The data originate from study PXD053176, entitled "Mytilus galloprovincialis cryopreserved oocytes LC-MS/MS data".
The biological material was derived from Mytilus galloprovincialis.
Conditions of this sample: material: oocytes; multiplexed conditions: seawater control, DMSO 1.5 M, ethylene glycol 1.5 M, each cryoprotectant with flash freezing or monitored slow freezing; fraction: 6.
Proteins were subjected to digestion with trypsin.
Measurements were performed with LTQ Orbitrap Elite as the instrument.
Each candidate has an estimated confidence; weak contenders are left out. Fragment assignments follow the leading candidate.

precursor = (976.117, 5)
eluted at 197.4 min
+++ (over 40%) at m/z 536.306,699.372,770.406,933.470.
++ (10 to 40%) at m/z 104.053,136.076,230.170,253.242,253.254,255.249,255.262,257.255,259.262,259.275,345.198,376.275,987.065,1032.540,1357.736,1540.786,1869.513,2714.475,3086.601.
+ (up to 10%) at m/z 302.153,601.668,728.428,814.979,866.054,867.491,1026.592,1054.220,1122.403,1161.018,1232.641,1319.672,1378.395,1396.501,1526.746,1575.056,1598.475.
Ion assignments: 376.28 (y1+) | 536.31 (y2+) | 699.37 (y3+) | 770.41 (y4+) | 933.47 (y5+) | 1032.54 (y6+) | 1232.64 (y8+) | 1319.67 (y9+) | 345.20 (b1+) | 987.07 (b11++) | 728.43 (b13+++) | 2714.48 (b18+) | 1357.74 (b18++) | 3086.60 (b21+) | 1026.59 (b12-H2O++) | 302.15 (int. MLG) | 104.05 (imm. M) | 136.08 (imm. Y) | 230.17 (whole tag)
Proposed peptides:
1. (+229.16)-DPTK(+229.16)EMLNEVK(+229.16)PLISSEDNEEAMLGVSSLVYAYC(+57.02)K(+229.16) - 90%
Molecular formula: C203[13C]16H355N45[15N]4O68S3
Backbone bonds with an ion: 13 of 34
Neutral mass: 4875.549 Da
Residues whose order the peaks leave open: P2-K11, P12-L13, I14-D18, N19-E21, A22-V26, S28-L29